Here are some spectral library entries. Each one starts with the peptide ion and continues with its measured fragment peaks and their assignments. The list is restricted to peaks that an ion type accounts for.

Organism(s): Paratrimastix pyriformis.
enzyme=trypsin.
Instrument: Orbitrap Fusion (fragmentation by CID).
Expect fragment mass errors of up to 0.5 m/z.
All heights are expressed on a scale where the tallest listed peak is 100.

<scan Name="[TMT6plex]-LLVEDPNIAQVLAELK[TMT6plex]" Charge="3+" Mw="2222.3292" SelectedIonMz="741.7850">
<masses>376.3 377.4 489.4 490.3 562.7 600.4 618.4 619.4 662.1 672.5 689.4 690.5 711.8 768.2 799.7 802.4 803.8 867.8 925.0 1010.5 1011.6 1123.8</masses>
<heights>52 9 25 11 17 3 26 9 13 2 21 10 100 66 3 10 78 16 66 2 2 5</heights>
<annotation>"y1" "y1 M+1" "y2" "y2 M+1" "b8++" "y3-H2O" "y3" "y3 M+1" "b10++" "y4-NH3" "y4" "y4 M+1" "b11++" "b12++" "b5" "y5" "b13++" "b14++" "b15++" "b7" "y7-H2O" "b8"</annotation>
</scan>
Confidence: confident

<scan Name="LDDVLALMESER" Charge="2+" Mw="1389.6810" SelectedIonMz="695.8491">
<masses>304.2 391.3 415.3 443.2 520.2 528.3 556.3 599.4 609.3 627.3 651.3 652.2 686.8 740.5 764.5 835.5 871.5 948.7 1000.6 1047.6 1087.7 1216.7</masses>
<heights>7 26 14 27 47 10 29 8 7 44 90 8 53 44 72 100 26 71 21 42 7 7</heights>
<annotation>"y2" "y3" "a4" "b4" "y4" "a5" "b5" "a6" "b6-H2O" "b6" "y5" "y5 M+1" "precursor-H2O++" "b7" "y6" "y7" "b8" "y8" "b9" "y9" "b10" "b11"</annotation>
</scan>
Confidence: confident